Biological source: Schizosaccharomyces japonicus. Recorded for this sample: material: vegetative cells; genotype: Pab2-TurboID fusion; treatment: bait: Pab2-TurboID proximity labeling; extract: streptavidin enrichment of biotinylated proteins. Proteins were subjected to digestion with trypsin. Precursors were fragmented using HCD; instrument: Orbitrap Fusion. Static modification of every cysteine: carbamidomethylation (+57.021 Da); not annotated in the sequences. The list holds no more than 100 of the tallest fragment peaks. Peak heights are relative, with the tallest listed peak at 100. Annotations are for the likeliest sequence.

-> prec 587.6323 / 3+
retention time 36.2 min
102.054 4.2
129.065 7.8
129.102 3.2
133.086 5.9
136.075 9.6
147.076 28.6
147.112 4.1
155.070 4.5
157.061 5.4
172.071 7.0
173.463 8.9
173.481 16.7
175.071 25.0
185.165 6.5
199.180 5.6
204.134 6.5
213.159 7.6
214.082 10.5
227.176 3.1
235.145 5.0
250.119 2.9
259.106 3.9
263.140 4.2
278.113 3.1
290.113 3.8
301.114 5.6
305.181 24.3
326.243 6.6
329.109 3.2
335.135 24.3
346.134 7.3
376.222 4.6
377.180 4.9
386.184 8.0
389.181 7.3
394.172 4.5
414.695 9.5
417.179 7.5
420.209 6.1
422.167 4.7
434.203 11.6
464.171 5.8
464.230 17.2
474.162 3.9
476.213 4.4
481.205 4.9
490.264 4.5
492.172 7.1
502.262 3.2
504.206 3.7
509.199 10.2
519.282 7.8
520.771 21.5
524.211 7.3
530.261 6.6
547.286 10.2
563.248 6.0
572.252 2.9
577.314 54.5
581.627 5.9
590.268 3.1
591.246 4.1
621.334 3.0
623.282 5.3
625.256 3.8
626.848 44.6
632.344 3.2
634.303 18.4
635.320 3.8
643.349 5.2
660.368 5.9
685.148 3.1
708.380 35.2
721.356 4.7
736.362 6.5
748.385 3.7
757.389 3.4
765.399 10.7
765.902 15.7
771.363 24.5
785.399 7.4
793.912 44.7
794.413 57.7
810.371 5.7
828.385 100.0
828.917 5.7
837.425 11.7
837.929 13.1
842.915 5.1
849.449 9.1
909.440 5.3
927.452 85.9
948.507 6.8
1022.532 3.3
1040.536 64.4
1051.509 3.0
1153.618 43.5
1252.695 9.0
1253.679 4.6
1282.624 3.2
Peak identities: {"147.11": "y1 +K", "204.13": "y2 +G", "305.18": "y3 +T", "420.21": "y4 +D", "519.28": "y5 +V", "634.30": "y6 +D", "771.36": "y7 +H", "386.18": "y7++", "828.39": "y8 +G", "414.70": "y8++", "927.45": "y9 +V", "464.23": "y9++", "1040.54": "y10 +I", "520.77": "y10++", "1153.62": "y11 +I", "577.31": "y11++", "1252.70": "y12 +V", "626.85": "y12++", "708.38": "y13++ +Y", "765.40": "y14++ +N", "793.91": "y15++ +G", "837.43": "y16++ +S", "175.07": "b2 +SS", "346.13": "b4 +GN", "509.20": "b5 +Y", "721.36": "b7 +VI", "129.10": "y1-H2O", "377.18": "y7-H2O++", "810.37": "y8-H2O", "909.44": "y9-H2O", "1022.53": "y10-H2O", "785.40": "y15-NH3++", "828.92": "y16-NH3++", "157.06": "b2-H2O", "214.08": "b3-H2O", "329.11": "b4-NH3", "492.17": "b5-NH3", "591.25": "b6-NH3", "147.08": "a2", "481.21": "a5", "581.63": "precursor-H2O+++", "172.07": "int GN", "185.17": "int VI-CO", "199.18": "int II-CO", "213.16": "int VI", "227.18": "int II", "235.15": "int YV-CO", "250.12": "int NY-CO", "259.11": "int SGN", "263.14": "int YV", "278.11": "int NY", "326.24": "int VII", "335.14": "int GNY", "376.22": "int YVI", "422.17": "int SGNY", "434.20": "int GNYV", "490.26": "int NYVI", "136.08": "immonium Y", "765.90": "y14++ isotope", "794.41": "y15++ isotope", "837.93": "y16++ isotope"}
Ranking: {"SSGNYVIIVGHDVDTGK": "confident, 99%"}
Molecular formula: C76H121N21O27
Monoisotopic mass: 1759.8741 Da
Mass error: +0.6 ppm
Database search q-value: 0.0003
Residues the ladder does not order: none